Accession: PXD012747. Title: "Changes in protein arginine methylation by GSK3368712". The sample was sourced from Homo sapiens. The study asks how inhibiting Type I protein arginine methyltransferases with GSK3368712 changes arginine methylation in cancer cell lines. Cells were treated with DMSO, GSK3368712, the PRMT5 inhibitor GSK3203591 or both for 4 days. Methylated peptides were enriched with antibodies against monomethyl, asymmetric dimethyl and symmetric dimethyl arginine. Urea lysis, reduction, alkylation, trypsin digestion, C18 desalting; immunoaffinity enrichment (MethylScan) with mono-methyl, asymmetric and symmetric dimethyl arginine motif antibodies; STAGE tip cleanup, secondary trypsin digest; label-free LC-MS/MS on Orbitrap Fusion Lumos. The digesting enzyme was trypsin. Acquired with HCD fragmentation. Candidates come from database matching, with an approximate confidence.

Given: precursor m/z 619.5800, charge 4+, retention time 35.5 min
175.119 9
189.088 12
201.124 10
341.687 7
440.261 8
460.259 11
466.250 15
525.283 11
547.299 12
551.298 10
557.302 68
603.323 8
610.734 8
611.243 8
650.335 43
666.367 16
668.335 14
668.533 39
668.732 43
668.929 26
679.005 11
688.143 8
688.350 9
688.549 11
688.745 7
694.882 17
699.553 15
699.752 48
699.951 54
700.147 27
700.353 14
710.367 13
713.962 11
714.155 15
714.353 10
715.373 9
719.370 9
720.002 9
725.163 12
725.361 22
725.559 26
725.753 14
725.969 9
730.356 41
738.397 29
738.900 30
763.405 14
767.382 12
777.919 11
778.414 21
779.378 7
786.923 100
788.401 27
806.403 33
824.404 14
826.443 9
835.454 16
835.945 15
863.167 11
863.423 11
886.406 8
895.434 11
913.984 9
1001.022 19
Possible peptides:
1) STSAKPFSPPSGPGR(+28.03)FPVPSPGHR (very low)
Identified fragments:
- y1, 175.119
- b2, 189.088
- y4, 466.250
- y16(3+), 557.302
- y6, 650.335
- y12(2+), 666.367
- y13(2+), 694.882
- b7, 719.370
- y14(2+), 738.397
- y14(2+) 13C, 738.900
- y15-18(2+), 777.919
- y15-17(2+), 778.414
- y15(2+), 786.923
- b8-18, 788.401
- b8, 806.403
- y16-18(2+), 826.443
- y16(2+), 835.454
- y19(2+), 1001.022